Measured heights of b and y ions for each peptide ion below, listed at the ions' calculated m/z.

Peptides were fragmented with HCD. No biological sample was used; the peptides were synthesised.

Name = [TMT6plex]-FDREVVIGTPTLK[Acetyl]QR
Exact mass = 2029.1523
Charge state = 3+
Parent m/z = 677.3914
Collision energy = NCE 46
Peak & Peak m/z & I(rel) & label \\
1 & 175.12 & 100 & y1 \\
2 & 303.18 & 18 & y2 \\
3 & 324.69 & 54 & b3++ \\
4 & 377.24 & 29 & b1 \\
5 & 389.21 & 51 & b4++ \\
6 & 438.74 & 33 & b5++ \\
7 & 473.28 & 19 & y3 \\
8 & 488.28 & 29 & b6++ \\
9 & 492.27 & 59 & b2 \\
10 & 544.82 & 14 & b7++ \\
11 & 573.33 & 30 & b8++ \\
12 & 586.37 & 30 & y4 \\
13 & 623.85 & 17 & b9++ \\
14 & 648.37 & 9 & b3 \\
15 & 687.41 & 41 & y5 \\
16 & 777.41 & 12 & b4 \\
17 & 784.47 & 63 & y6 \\
18 & 876.48 & 18 & b5 \\
19 & 942.54 & 34 & y8 \\
20 & 1055.62 & 23 & y9 \\
21 & 1154.69 & 9 & y10 \\

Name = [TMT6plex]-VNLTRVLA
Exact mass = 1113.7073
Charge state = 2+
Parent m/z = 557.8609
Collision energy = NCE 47
Peak & Peak m/z & I(rel) & label \\
1 & 203.14 & 12 & y2 \\
2 & 329.24 & 40 & b1 \\
3 & 407.26 & 39 & b5++ \\
4 & 443.28 & 100 & b2 \\
5 & 456.80 & 5 & b6++ \\
6 & 458.31 & 9 & y4 \\
7 & 556.37 & 66 & b3 \\
8 & 559.36 & 7 & y5 \\
9 & 657.41 & 27 & b4 \\
10 & 672.44 & 7 & y6 \\
11 & 786.48 & 15 & y7 \\

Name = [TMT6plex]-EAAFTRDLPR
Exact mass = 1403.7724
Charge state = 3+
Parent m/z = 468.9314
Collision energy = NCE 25
Peak & Peak m/z & I(rel) & label \\
1 & 175.12 & 18 & y1 \\
2 & 272.17 & 10 & y2 \\
3 & 328.70 & 1 & y5++ \\
4 & 359.21 & 5 & b1 \\
5 & 379.22 & 1 & y6++ \\
6 & 385.26 & 45 & y3 \\
7 & 430.25 & 9 & b2 \\
8 & 453.26 & 11 & b6++ \\
9 & 488.27 & 2 & y8++ \\
10 & 500.28 & 15 & y4 \\
11 & 501.29 & 37 & b3 \\
12 & 510.77 & 100 & b7++ \\
13 & 523.79 & 11 & y9++ \\
14 & 567.31 & 38 & b8++ \\
15 & 615.84 & 15 & b9++ \\
16 & 648.36 & 18 & b4 \\
17 & 656.38 & 2 & y5 \\
18 & 749.40 & 3 & b5 \\